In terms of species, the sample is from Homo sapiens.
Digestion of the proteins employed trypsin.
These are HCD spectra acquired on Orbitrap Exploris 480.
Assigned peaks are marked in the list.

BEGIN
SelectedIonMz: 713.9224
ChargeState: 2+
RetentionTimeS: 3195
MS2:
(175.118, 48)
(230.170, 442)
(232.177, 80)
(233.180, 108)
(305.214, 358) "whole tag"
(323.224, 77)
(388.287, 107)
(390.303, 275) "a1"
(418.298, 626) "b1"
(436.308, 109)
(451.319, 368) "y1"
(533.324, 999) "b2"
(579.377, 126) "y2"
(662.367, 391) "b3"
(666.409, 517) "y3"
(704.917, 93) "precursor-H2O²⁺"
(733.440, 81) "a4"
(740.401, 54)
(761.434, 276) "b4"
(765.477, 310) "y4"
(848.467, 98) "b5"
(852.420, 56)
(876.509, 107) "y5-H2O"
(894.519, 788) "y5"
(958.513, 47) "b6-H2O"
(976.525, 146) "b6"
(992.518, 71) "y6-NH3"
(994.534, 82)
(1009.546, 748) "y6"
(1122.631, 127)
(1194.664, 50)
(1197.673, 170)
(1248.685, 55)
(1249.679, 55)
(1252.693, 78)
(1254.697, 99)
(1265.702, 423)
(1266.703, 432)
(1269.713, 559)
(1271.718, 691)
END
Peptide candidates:
  [+304.2071]-LN[+0.9840]EVSQK[+304.2071] (very high)
Chemical formula: C50[13C]14H109N11[15N]4O20; Error: -1.5 ppm; Bonds covered: 6 of 6; From protein: Fibrillin-1 (FBN1, P35555); Species: Homo sapiens